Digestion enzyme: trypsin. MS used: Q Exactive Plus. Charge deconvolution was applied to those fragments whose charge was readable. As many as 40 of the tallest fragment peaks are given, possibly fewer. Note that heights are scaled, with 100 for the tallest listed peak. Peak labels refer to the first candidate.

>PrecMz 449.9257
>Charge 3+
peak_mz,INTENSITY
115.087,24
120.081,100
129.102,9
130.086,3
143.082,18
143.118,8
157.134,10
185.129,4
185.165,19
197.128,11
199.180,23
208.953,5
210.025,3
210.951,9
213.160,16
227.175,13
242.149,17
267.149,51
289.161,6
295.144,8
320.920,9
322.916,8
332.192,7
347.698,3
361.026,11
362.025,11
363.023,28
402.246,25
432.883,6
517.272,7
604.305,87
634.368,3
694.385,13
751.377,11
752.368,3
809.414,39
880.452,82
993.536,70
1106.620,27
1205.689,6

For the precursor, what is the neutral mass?
Neutral mass = 3 × (m/z − 1.00728) = 1346.755 Da.

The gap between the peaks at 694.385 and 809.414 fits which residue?
The residue matching the gap of 115.029 is aspartate (D), residue mass 115.027.

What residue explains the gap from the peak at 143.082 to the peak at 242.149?
A difference of 99.067 is observed; it matches valine (V), residue mass 99.068.

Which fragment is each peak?
115.087	a2
120.081	imm(F)
129.102	y1-H2O
130.086	y1-NH3
143.082	b2
157.134	LA-CO internal
185.129	LA internal
185.165	VL-CO internal
199.180	LL-CO internal
213.160	VL internal
227.175	LL internal
242.149	b3
332.192	y4
347.698	y7 2+
694.385	y7
809.414	y8
880.452	y9
993.536	y10
1106.620	y11
1205.689	y12

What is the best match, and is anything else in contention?
AAVLLADSFKAGGK (prob. 99%)